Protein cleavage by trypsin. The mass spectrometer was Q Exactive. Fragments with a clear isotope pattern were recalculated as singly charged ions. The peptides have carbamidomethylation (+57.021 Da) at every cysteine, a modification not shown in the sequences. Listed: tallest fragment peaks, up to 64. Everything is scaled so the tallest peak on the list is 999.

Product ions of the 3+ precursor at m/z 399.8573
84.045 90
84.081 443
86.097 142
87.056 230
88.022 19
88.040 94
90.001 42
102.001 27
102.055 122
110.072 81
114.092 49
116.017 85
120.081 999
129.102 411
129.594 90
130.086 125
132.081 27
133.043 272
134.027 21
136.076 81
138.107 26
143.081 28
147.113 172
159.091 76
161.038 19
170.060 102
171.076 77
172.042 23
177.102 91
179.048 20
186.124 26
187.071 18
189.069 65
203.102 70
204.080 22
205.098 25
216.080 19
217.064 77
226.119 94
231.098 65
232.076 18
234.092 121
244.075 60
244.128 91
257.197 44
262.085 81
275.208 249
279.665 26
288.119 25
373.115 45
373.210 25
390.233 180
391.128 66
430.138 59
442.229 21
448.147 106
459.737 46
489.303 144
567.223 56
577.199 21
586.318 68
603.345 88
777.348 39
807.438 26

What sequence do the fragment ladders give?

The precursor m/z of 399.8573 at charge 3+ translates to a neutral mass of 1196.550 Da.

y ladder from the C-terminus, baseline water + proton = 19.018:
y1 147.113: +128.095 = K
y2 275.208: +128.095 = K
y3 390.233: +115.025 = D
y4 489.303: +99.070 = V
y5 603.345: +114.042 = N
y7 807.438: +204.093 = a mass that would fit F + G
From the final y ion to the full peptide (MH+): 390.12 = an unresolved gap

Starting from a proton (1.007), the b series reads from the N-terminus:
b2 262.085: +261.078 = a mass that would fit C(+57.02) + T, or M(+15.99) + N
b3 391.128: +129.043 = E
b4 448.147: +57.019 = G

Across the two ladders, b 448.147 to the complement of y 603.345: 147.07 = F

Result: <gap 261.078>EGFNVDKK, incomplete where a mass is shown.

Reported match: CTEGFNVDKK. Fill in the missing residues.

The gap of 261.078 is C[+57.0215]T, calculated 261.078.
Its calculated mass is 1196.550 Da, and the precursor gives 1196.550.

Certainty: high, 99%
Annotation: 147.113 = y1, 275.208 = y2, 138.107 = y2^2, 390.233 = y3, 489.303 = y4, 603.345 = y5, 807.438 = y7, 262.085 = b2, 391.128 = b3, 448.147 = b4, 129.102 = y1-H2O, 130.086 = y1-NH3, 257.197 = y2-H2O, 129.594 = y2-NH3^2, 373.210 = y3-NH3, 586.318 = y5-NH3, 459.737 = y8-H2O^2, 244.075 = b2-H2O, 373.115 = b3-H2O, 430.138 = b4-H2O, 133.043 = a1, 234.092 = a2, 177.102 = GF-CO internal, 187.071 = EG internal, 203.102 = TE-CO internal, 205.098 = GF internal, 231.098 = TE internal, 244.128 = DK internal, 288.119 = TEG internal, 84.045 = E-H2O immonium, 84.081 = K-NH3 immonium, 87.056 = N immonium, 88.040 = D immonium, 102.055 = E immonium, 120.081 = F immonium